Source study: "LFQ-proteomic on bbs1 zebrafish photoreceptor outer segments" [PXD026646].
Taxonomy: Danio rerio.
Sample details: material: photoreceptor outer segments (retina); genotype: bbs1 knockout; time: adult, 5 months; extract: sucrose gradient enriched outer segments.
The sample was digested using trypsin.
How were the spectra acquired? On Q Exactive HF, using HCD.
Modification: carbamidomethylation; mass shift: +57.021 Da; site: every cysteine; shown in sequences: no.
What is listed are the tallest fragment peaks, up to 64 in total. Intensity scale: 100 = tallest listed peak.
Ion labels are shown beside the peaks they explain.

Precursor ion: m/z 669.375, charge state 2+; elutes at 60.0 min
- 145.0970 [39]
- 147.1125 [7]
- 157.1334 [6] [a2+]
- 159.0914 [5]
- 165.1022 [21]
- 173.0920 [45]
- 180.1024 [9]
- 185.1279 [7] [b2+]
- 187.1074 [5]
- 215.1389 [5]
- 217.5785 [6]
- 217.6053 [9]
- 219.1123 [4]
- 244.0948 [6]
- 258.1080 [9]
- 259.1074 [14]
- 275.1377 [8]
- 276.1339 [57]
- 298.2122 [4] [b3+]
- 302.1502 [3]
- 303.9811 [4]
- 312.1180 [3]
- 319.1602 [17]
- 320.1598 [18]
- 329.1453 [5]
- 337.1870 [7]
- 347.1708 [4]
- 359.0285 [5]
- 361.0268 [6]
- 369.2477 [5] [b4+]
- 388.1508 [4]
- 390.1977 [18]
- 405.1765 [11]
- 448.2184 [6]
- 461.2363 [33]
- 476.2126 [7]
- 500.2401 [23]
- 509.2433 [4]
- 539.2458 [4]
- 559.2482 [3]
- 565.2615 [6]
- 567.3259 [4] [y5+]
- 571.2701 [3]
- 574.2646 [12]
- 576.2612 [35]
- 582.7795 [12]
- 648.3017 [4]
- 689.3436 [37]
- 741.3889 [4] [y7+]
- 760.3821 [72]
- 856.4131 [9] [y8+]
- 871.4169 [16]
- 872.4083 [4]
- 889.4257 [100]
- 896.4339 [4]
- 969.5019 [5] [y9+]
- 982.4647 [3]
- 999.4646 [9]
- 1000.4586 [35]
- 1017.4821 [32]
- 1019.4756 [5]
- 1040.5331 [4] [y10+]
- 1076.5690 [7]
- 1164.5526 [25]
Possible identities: {"AILAIDSSPTPPR": "probable"}
Formula: C59H100N16O19 | Calculated monoisotopic mass: 1336.7351 Da | Explained intensity: 5% | Bonds covered: 6 of 12 | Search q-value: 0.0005 | Taxon: Danio rerio